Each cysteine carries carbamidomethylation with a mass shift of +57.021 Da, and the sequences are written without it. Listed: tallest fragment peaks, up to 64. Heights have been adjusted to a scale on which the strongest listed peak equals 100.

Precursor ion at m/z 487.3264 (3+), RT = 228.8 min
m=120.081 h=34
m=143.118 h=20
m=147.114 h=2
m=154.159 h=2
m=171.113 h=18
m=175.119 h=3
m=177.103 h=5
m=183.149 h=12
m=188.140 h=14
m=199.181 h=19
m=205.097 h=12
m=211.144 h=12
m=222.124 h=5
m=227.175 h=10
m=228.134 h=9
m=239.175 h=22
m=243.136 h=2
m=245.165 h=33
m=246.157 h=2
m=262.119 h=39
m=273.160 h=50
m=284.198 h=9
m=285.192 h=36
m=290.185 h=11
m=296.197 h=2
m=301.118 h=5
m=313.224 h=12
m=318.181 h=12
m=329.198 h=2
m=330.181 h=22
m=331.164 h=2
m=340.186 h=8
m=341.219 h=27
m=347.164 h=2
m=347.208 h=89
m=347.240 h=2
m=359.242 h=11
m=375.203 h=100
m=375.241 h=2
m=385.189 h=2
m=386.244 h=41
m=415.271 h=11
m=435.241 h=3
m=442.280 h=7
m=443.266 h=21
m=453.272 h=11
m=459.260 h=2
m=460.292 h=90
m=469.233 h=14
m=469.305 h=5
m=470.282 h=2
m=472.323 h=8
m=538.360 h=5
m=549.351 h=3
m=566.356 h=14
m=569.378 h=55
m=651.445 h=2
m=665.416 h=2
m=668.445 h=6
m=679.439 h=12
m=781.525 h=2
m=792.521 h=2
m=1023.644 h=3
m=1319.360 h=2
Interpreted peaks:
175.119	y1
246.157	y2
359.242	y3
472.323	y4
569.378	y5
285.192	y5++
668.445	y6
781.525	y7
1023.644	y9
227.175	b2
566.356	b5
679.439	b6
792.521	b7
199.181	a2
538.360	a5
651.445	a6
Candidate sequences:
* LLPLELLVPLIAR, 99%
Modifications: none; Error: +2.5 ppm; Measured neutral mass: 1458.957 Da; Order not fixed by the main ion series: P3-L4

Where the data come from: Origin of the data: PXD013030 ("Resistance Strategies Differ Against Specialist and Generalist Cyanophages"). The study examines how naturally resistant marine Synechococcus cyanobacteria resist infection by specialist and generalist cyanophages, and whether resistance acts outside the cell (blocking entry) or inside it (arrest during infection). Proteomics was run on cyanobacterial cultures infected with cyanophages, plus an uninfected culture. The sample: organism: Synechococcus; treatment: cyanophage infection. Digest: trypsin. Spectra from Q Exactive, fragmentation method HCD.